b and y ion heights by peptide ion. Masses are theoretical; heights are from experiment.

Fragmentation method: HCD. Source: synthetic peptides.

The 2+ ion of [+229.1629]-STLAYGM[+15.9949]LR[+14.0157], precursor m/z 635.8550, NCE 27
189.135 100 y(1)
302.219 13 y(2)
317.202 61 b(1)
418.250 33 b(2)
506.276 12 y(4)
531.334 44 b(3)
602.371 45 b(4)
765.434 20 b(5)
822.456 18 b(6)
853.460 7 y(7)
954.508 14 y(8)
969.491 20 b(7)
1082.575 19 b(8)

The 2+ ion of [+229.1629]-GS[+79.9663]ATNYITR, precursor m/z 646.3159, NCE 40
175.119 100 y(1)
276.167 21 y(2)
287.192 31 b(1)
389.251 10 y(3)
454.190 8 b(2)
525.227 2 b(3)
552.314 10 y(4)
666.357 7 y(5)
740.318 12 b(5)
767.405 7 y(6)
838.442 16 y(7)
903.381 6 b(6)

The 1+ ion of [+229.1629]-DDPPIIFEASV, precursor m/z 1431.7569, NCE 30
345.197 7 b(1)
460.224 100 b(2)
557.277 6 b(3)
654.330 2 b(4)
767.414 18 b(5)
880.498 24 b(6)
972.540 34 y(9)
1027.566 12 b(7)
1156.609 15 b(8)
1227.646 11 b(9)
1314.678 5 b(10)

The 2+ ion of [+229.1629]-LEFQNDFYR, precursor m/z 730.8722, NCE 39
175.119 75 y(1)
338.182 12 y(2)
343.254 41 b(1)
472.297 63 b(2)
485.251 100 y(3)
495.227 2 y(7)²⁺
600.278 6 y(4)
619.365 30 b(3)
714.321 6 y(5)
747.424 23 b(4)
842.379 6 y(6)
861.467 8 b(5)
976.494 49 b(6)
989.448 17 y(7)
1118.490 11 y(8)
1123.562 6 b(7)

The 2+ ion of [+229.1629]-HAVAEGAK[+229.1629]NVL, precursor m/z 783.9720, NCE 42
231.170 19 y(2)
367.229 100 b(1)
438.266 91 b(2)
537.335 49 b(3)
608.372 27 b(4)
611.869 12 b(8)²⁺
668.891 15 b(9)²⁺
702.471 15 y(4)
737.414 17 b(5)
773.508 6 y(5)
794.436 14 b(6)
830.530 23 y(6)
865.473 9 b(7)
959.572 10 y(7)
1030.609 18 y(8)
1129.678 7 y(9)
1200.715 16 y(10)

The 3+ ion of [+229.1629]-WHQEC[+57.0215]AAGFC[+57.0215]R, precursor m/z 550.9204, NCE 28
175.119 7 y(1)
277.158 10 b(2)²⁺
305.642 2 y(5)²⁺
335.150 5 y(2)
341.187 72 b(3)²⁺
405.708 100 b(4)²⁺
416.250 11 b(1)
421.176 8 y(7)²⁺
482.218 8 y(3)
485.724 72 b(5)²⁺
521.242 51 b(6)²⁺
539.240 71 y(4)
549.726 12 y(9)²⁺
553.308 78 b(2)
556.761 25 b(7)²⁺
585.272 15 b(8)²⁺
610.277 71 y(5)
618.256 3 y(10)²⁺
658.806 2 b(9)²⁺
681.314 51 y(6)
810.410 7 b(4)
841.344 55 y(7)
970.387 26 y(8)
1041.477 1 b(6)
1098.446 3 y(9)

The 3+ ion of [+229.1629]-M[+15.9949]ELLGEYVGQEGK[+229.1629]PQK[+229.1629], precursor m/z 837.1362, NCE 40
301.197 1 y(3)²⁺
376.276 38 y(1)
377.206 4 b(1)
479.826 4 y(4)²⁺
504.334 9 y(2)
506.248 9 b(2)
508.337 14 y(5)²⁺
572.858 5 y(6)²⁺
601.387 100 y(3)
619.332 7 b(3)
636.887 3 y(7)²⁺
665.398 9 y(8)²⁺
714.932 5 y(9)²⁺
732.416 4 b(4)
789.438 3 b(5)
796.464 5 y(10)²⁺
860.985 2 y(11)²⁺
889.496 5 y(12)²⁺
918.480 6 b(6)
946.038 3 y(13)²⁺
958.645 3 y(4)
1002.580 1 y(14)²⁺
1015.666 7 y(5)
1081.544 2 b(7)
1272.768 3 y(7)
1329.789 8 y(8)
1428.858 2 y(9)
1591.921 1 y(10)

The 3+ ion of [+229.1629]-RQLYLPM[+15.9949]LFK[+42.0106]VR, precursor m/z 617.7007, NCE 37
175.119 23 y(1)
257.669 7 b(2)²⁺
274.187 7 y(2)
314.211 19 b(3)²⁺
395.742 100 b(4)²⁺
444.293 14 y(3)
452.284 96 b(5)²⁺
474.770 31 y(7)²⁺
500.811 24 b(6)²⁺
574.328 21 b(7)²⁺
591.361 51 y(4)
627.414 12 b(3)
630.870 10 b(8)²⁺
704.445 49 y(5)
789.457 15 b(10)²⁺
790.477 45 b(4)
851.481 8 y(6)
903.561 39 b(5)
948.534 25 y(7)
1000.614 7 b(6)